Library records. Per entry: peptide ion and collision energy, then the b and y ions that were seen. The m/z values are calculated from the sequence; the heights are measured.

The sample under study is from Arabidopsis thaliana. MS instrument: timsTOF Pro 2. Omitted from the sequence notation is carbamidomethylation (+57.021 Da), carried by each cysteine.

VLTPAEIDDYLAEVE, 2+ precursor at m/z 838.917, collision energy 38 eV
pic 247.129 / 771 (y2), pic 314.207 / 581 (b3), pic 447.209 / 943 (y4), pic 611.340 / 1000 (b6), pic 724.424 / 819 (b7), pic 839.451 / 505 (b8), pic 954.478 / 581 (b9), pic 1117.541 / 362 (b10), pic 1301.662 / 209 (b12), pic 1430.705 / 86 (b13)

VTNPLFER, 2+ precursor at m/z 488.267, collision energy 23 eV
pic 451.230 / 642 (y3), pic 564.314 / 586 (y4), pic 661.367 / 879 (y5), pic 775.410 / 550 (y6), pic 876.457 / 1000 (y7)

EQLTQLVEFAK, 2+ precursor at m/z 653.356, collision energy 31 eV
pic 472.240 / 799 (b4), pic 494.261 / 314 (y4), pic 593.329 / 686 (y5), pic 706.413 / 402 (y6), pic 812.451 / 299 (b7), pic 834.472 / 485 (y7), pic 935.520 / 1000 (y8), pic 1048.604 / 428 (y9)

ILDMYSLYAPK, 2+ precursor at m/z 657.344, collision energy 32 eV
pic 478.266 / 819 (y4), pic 591.350 / 483 (y5), pic 678.382 / 155 (y6), pic 841.445 / 1000 (y7), pic 972.486 / 310 (y8), pic 1087.513 / 828 (y9)

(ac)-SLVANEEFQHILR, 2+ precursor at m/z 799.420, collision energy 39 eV
pic 243.134 / 1000 (b2), pic 342.202 / 747 (b3), pic 401.287 / 253 (y3), pic 538.346 / 441 (y4), pic 666.405 / 594 (y5), pic 813.473 / 182 (y6), pic 942.516 / 359 (y7), pic 1071.558 / 294 (y8), pic 1185.601 / 318 (y9), pic 1256.638 / 300 (y10)

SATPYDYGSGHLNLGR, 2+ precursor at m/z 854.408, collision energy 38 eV
pic 260.124 / 551 (b3), pic 357.177 / 366 (b4), pic 635.267 / 239 (b6), pic 853.464 / 1000 (y8), pic 855.352 / 169 (b8), pic 910.485 / 226 (y9), pic 942.384 / 395 (b9), pic 1073.549 / 251 (y10), pic 1188.576 / 333 (y11), pic 1448.692 / 181 (y13),
pic 1549.739 / 206 (y14)

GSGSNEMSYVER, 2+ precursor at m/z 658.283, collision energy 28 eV
pic 403.230 / 1000 (y3), pic 653.325 / 374 (y5), pic 784.366 / 182 (y6), pic 913.408 / 269 (y7), pic 1171.505 / 370 (y10)

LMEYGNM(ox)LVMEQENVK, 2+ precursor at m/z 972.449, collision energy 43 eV
pic 245.132 / 545 (b2), pic 360.224 / 166 (y3), pic 374.174 / 283 (b3), pic 489.267 / 652 (y4), pic 617.325 / 257 (y5), pic 708.302 / 492 (b6), pic 746.368 / 1000 (y6), pic 877.408 / 417 (y7), pic 968.422 / 193 (b8), pic 976.477 / 305 (y8),
pic 1067.490 / 455 (b9), pic 1089.561 / 139 (y9), pic 1407.661 / 198 (y12), pic 1455.632 / 401 (b12)